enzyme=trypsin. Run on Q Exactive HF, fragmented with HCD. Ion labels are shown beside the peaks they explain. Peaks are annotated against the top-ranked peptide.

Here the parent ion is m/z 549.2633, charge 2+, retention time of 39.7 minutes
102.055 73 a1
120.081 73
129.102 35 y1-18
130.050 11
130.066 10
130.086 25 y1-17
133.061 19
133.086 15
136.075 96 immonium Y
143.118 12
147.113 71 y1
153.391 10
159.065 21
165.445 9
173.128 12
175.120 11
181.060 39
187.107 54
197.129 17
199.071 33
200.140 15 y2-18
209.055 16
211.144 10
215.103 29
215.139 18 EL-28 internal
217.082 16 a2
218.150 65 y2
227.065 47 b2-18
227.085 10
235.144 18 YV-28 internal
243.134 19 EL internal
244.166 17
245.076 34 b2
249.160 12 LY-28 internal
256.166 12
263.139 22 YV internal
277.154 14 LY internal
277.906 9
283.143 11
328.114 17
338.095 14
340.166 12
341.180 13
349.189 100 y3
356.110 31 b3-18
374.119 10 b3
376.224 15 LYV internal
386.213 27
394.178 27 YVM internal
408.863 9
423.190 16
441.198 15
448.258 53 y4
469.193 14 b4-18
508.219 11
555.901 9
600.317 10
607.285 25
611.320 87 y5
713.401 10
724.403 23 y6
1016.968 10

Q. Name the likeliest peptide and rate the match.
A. EDELYVMAK
Match confidence: 99%